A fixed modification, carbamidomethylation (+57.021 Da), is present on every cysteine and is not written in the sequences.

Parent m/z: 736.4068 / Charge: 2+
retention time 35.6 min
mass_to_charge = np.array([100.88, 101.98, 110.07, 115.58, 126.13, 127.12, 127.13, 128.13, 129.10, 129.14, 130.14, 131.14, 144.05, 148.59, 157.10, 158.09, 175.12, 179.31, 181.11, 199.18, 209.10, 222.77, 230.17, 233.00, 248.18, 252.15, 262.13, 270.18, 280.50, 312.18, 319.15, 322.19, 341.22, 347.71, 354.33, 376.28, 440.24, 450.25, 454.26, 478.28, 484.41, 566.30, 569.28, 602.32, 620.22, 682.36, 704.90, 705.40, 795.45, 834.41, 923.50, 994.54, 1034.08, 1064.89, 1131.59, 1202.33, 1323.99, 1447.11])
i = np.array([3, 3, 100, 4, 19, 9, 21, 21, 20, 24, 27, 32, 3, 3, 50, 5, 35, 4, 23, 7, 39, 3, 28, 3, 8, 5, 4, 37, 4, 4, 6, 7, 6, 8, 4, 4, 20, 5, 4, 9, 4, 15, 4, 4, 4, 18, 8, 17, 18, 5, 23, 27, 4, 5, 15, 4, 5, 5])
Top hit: [+43.0058]-IIAHAQLLEQHR
Match confidence: 99%
Modifications: carbamylation on the N-terminus
Calculated monoisotopic mass: 1470.8055 Da
Mass error: -4.4 ppm
Explained intensity: 60%
Observed mass: 1470.799 Da
Order not fixed by the main ion series: none
Peak labels: immonium H at 110.07; a1 at 129.10; b1 at 157.10; y1-NH3 at 158.09; y1 at 175.12; AH-CO internal at 181.11; AH internal at 209.10; b2 at 270.18; y2 at 312.18; IAH internal at 322.19; b3 at 341.22; y3 at 440.24; HAQL internal at 450.25; b4 at 478.28; y9++ at 566.30; y4 at 569.28; y5 at 682.36; y6 at 795.45; y7 at 923.50; y8 at 994.54; y9 at 1131.59

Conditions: The biological source of the sample is Homo sapiens. Conditions of this sample: strain: U1810; material: lung cancer cell line cells; time: 32 h after transfection; method: TMT-10plex, HiRIEF, Q Exactive. The sample was digested using trypsin. Spectra were acquired by HCD fragmentation.